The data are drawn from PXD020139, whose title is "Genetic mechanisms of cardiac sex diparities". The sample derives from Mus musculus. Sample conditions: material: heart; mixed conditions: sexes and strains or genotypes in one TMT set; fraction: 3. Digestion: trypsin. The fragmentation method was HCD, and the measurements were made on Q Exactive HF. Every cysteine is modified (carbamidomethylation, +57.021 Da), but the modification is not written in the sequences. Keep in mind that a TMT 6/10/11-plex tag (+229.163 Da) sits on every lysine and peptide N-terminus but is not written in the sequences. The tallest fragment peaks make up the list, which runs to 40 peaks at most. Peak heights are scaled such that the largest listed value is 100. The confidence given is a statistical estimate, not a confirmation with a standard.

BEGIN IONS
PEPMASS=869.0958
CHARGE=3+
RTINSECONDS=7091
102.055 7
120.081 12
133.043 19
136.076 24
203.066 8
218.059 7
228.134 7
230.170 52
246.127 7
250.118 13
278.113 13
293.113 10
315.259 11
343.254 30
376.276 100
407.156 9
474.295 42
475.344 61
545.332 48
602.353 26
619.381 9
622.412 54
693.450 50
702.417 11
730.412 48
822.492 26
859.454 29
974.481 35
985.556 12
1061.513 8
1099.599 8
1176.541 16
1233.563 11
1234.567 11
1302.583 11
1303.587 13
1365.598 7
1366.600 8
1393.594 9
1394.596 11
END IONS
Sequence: LMAGQEDSN[Deamidated]GCINYEAFVK
ID confidence: 99%
Formula: C107[13C]8H179N25[15N]2O37S2; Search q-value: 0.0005; From protein: Myosin light chain 3 (Myl3, P09542); Protein positions: 181-199; Taxon: Mus musculus; Residues whose order the peaks leave open: none
Fragment assignments:
m/z 376.276: y1
m/z 475.344: y2
m/z 622.412: y3
m/z 693.450: y4
m/z 822.492: y5
m/z 985.556: y6
m/z 1099.599: y7
m/z 343.254: b1
m/z 474.295: b2
m/z 545.332: b3
m/z 602.353: b4
m/z 730.412: b5
m/z 859.454: b6
m/z 974.481: b7
m/z 1061.513: b8
m/z 1176.541: b9
m/z 1233.563: b10
m/z 1393.594: b11
m/z 315.259: a1
m/z 702.417: a5
m/z 1365.598: a11
m/z 203.066: int DS
m/z 218.059: int GC
m/z 228.134: int IN
m/z 250.118: int NY-CO
m/z 278.113: int NY
m/z 293.113: int YE
m/z 407.156: int NYE
m/z 102.055: E immonium
m/z 120.081: F immonium
m/z 133.043: C(cam) immonium
m/z 136.076: Y immonium
m/z 230.170: intact tag
m/z 1234.567: b10 iso1
m/z 1366.600: a11 iso1
m/z 1394.596: b11 iso1